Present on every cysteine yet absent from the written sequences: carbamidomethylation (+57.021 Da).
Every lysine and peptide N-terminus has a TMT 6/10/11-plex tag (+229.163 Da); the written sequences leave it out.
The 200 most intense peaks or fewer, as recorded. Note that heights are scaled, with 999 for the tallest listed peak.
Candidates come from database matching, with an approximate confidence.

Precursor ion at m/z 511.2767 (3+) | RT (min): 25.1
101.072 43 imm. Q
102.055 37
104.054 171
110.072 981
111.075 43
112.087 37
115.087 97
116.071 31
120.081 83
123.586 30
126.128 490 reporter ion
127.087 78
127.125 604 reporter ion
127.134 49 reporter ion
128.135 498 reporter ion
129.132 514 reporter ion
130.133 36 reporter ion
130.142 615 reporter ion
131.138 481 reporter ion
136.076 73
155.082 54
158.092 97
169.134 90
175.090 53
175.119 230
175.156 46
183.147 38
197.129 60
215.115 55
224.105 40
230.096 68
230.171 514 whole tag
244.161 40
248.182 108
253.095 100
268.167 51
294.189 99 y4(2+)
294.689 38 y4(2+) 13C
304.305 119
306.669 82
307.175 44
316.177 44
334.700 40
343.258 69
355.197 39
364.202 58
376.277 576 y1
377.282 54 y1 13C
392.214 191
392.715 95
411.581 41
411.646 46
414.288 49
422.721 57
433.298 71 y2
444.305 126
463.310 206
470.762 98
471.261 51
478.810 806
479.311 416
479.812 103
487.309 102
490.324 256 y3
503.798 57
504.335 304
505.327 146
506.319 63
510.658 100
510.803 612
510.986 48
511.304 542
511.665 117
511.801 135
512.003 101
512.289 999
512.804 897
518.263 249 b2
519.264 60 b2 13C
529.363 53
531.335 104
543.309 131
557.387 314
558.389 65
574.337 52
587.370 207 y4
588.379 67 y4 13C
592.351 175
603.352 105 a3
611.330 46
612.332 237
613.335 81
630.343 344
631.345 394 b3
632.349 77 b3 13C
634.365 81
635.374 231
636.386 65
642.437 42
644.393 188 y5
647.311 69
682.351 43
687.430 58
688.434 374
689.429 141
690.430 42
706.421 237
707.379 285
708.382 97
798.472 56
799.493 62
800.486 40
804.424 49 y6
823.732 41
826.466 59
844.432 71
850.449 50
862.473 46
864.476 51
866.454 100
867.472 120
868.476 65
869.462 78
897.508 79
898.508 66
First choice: QCLPCGPGGK
How sure: high, 99%
Lower-ranked matches: n/a
Calculated mass: 1530.8052 Da
Bond coverage: 8 of 9
Source protein: Vasopressin-neurophysin 2-copeptin (Avp, P01186)
Position in protein: 44-53
Measured neutral mass: 1530.808 Da
Order not shown by the fragments: Q1-C2
Probably mixed in: GQGASPVAMQK (3+, m/z 511.30): 504.335 y2 | 543.309 b4 | 630.343 b5 | 635.374 y3 | 826.466 b7

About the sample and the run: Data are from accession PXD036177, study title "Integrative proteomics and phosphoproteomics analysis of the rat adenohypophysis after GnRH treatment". The sample analysed here came from Rattus norvegicus. The sample: material: adenohypophysis; multiplexed conditions: negative control and GnRH (gonadorelin) treated. Digestion protease: trypsin. Acquisition details: instrument Q Exactive HF, fragmentation HCD.